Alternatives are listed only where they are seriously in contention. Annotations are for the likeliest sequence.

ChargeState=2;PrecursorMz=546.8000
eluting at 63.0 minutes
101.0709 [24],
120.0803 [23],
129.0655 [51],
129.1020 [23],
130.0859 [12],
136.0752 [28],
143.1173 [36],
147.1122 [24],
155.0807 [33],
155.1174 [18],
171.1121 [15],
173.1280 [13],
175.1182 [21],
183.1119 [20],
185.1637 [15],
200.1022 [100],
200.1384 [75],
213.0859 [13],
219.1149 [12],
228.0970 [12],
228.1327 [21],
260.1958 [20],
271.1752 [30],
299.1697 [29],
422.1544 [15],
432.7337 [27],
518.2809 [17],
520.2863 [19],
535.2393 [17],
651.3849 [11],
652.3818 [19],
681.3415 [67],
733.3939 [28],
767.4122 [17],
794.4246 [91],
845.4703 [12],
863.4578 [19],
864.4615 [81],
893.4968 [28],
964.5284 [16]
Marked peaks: 147.11 (y1); 260.20 (y2); 518.28 (y4); 681.34 (y5); 794.42 (y6); 893.50 (y7); 964.53 (y8); 129.07 (b2); 200.10 (b3); 299.17 (b4); 129.10 (y1-H2O); 130.09 (y1-NH3); 101.07 (a2); 271.18 (a4); 143.12 (int(AV-CO)); 171.11 (int(AV)); 422.15 (int(YEE)); 535.24 (int(IYEE)); 136.08 (imm. Y)
Putative peptide: GAAVIYEELK
Confidence: 0.99
Modified residues: none | Formula: C50H81N11O16 | Bonds covered: 7 of 9 | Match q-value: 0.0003 | Species: Marchantia polymorpha | Observed mass: 1091.585 Da

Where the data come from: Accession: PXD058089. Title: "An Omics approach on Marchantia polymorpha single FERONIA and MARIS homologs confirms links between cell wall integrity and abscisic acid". This sample is of Marchantia polymorpha origin. Sample conditions: run type: fraction series; material: thallus with rhizoids; pooled conditions: Tak-1, Tak-2, Mpfer-1, Mpmri-1; extract: strong cation exchange fractionation; fraction: SCX fraction 5. The digestion used trypsin. Fragmentation: HCD; instrument: Q Exactive Plus.